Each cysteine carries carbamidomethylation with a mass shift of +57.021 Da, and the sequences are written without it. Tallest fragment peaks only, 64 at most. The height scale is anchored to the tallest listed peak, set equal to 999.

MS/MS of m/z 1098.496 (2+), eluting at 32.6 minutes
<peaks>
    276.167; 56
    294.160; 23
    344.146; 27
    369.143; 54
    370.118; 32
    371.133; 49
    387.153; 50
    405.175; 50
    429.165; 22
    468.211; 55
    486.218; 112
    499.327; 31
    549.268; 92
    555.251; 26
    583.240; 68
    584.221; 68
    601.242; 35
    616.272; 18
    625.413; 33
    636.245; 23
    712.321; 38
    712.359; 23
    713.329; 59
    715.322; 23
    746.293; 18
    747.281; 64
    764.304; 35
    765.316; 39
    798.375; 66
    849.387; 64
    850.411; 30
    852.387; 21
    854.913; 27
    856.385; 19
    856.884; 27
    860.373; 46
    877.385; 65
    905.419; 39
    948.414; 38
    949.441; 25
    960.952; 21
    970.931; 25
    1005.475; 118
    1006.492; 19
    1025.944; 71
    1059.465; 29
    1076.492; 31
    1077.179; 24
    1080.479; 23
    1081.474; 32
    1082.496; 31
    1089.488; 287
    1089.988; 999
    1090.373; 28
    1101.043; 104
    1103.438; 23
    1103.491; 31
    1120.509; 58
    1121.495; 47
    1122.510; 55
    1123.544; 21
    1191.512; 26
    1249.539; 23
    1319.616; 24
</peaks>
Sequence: QEEVDYLAQN[Deamidated]GVHYSWEK
Chance of being right: 99%
Mods: deamidation on N10
Calculated mass: 2194.9807 Da
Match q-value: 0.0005
Annotated peaks: 344.146 is internal EVD, 369.143 is b3-H2O, 370.118 is b3-NH3, 387.153 is b3, 468.211 is b4-H2O, 486.218 is b4, 549.268 is y4, 583.240 is b5-H2O, 584.221 is b5-NH3, 601.242 is b5, 616.272 is y10-NH3++, 712.321 is y5, 746.293 is b6-H2O, 747.281 is b6-NH3, 764.304 is b6, 798.375 is y13++, 849.387 is y6, 860.373 is b7-NH3, 877.385 is b7, 905.419 is y15++, 948.414 is b8, 960.952 is y16-H2O++, 1005.475 is y8, 1025.944 is y17-NH3++, 1059.465 is b9-NH3, 1076.492 is b9, 1089.488 is prec-H2O++, 1089.988 is prec-NH3++, 1103.491 is y9-NH3, 1120.509 is y9, 1191.512 is b10, 1319.616 is y11

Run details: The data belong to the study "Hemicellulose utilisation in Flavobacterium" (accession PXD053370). organism=Flavobacterium sp. F52. Experimental condition: strain: DSM2064 (UW101); material: whole cells; medium: minimal A medium with xyloglucan. The proteins underwent trypsin digestion. The instrument in this experiment was Orbitrap Fusion.